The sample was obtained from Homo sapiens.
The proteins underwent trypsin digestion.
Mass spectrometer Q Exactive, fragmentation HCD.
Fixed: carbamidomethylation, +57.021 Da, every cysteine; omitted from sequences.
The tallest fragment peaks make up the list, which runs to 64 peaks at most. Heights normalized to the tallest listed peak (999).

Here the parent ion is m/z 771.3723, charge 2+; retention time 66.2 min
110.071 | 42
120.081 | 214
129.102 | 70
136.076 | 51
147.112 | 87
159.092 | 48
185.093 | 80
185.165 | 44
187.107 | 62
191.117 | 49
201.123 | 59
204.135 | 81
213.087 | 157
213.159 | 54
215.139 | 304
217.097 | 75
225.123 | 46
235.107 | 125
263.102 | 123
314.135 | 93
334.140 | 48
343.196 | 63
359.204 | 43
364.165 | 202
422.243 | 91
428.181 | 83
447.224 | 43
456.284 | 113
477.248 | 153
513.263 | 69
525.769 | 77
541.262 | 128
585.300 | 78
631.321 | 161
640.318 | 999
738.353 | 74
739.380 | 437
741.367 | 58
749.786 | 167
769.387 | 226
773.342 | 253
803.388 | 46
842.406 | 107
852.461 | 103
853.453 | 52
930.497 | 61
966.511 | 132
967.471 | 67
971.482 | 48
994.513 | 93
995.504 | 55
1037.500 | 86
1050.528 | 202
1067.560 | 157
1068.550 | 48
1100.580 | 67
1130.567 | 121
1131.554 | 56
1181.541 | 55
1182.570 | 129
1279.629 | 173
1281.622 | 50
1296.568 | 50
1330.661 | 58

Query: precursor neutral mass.
1540.730 Da. Working: subtract the proton mass 1.00728 from the m/z, then multiply by 2.

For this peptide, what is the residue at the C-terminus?
Lysine, i.e. K.

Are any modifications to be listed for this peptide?
The answer is no.

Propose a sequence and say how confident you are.
FDPDTNIVYLCGK (high)

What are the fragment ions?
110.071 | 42 none
120.081 | 214 immonium F
129.102 | 70 y1-H2O
136.076 | 51 immonium Y
147.112 | 87 y1
159.092 | 48 none
185.093 | 80 int(DP-CO)
185.165 | 44 int(IV-CO)
187.107 | 62 y2-NH3
191.117 | 49 none
201.123 | 59 none
204.135 | 81 y2
213.087 | 157 int(DP)
213.159 | 54 int(IV)
215.139 | 304 none
217.097 | 75 none
225.123 | 46 none
235.107 | 125 a2
263.102 | 123 b2
314.135 | 93 int(PDT)
334.140 | 48 none
343.196 | 63 none
359.204 | 43 none
364.165 | 202 y3
422.243 | 91 none
428.181 | 83 none
447.224 | 43 none
456.284 | 113 none
477.248 | 153 y4
513.263 | 69 none
525.769 | 77 y9-NH3 2+
541.262 | 128 int(PDTNI)
585.300 | 78 none
631.321 | 161 y11-H2O 2+
640.318 | 999 y5
738.353 | 74 none
739.380 | 437 y6
741.367 | 58 none
749.786 | 167 none
769.387 | 226 none
773.342 | 253 none
803.388 | 46 none
842.406 | 107 none
852.461 | 103 y7
853.453 | 52 none
930.497 | 61 none
966.511 | 132 y8
967.471 | 67 none
971.482 | 48 none
994.513 | 93 none
995.504 | 55 none
1037.500 | 86 none
1050.528 | 202 y9-NH3
1067.560 | 157 y9
1068.550 | 48 none
1100.580 | 67 none
1130.567 | 121 none
1131.554 | 56 none
1181.541 | 55 none
1182.570 | 129 y10
1279.629 | 173 y11
1281.622 | 50 none
1296.568 | 50 none
1330.661 | 58 none